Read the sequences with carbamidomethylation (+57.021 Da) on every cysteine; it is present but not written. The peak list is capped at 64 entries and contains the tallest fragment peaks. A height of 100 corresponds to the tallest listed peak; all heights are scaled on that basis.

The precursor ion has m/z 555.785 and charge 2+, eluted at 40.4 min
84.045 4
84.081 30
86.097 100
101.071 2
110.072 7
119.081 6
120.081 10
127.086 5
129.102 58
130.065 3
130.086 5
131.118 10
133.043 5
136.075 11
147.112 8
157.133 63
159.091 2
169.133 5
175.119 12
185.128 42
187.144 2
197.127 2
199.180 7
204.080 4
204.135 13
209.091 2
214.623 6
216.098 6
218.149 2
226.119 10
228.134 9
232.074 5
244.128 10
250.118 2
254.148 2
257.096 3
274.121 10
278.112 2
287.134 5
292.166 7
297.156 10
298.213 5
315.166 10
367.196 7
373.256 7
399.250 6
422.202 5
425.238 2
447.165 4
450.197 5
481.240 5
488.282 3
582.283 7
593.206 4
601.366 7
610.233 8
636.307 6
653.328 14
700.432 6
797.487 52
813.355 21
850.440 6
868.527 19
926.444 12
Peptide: ALLCATNYKG
Assignment confidence: very strong
Modifications: only the fixed ones | Elemental formula: C48H79N13O15S | Backbone bonds with an ion: 7 of 9 | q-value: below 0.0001 | Precursor neutral mass: 1109.555 Da
Ions assigned: y2 204.135 | y3 367.196 | y4 481.240 | y5 582.283 | y6 653.328 | y7 813.355 | y8 926.444 | b2 185.128 | b3 298.213 | y6-17 636.307 | a2 157.133 | int. CA-28 204.080 | int. TN 216.098 | int. CA 232.074 | int. NY-28 250.118 | int. LC 274.121 | int. NY 278.112 | int. ATN 287.134 | int. YK 292.166 | int. CATN 447.165 | int. ATNY 450.197 | imm(K-17) 84.081 | imm(L/I) 86.097 | imm(C(cam)) 133.043 | imm(Y) 136.075

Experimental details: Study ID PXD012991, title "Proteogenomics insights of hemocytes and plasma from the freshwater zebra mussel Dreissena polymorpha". Taxonomy: Dreissena polymorpha. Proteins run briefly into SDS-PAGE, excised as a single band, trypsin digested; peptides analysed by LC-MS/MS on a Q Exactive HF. Digestion of the proteins employed trypsin.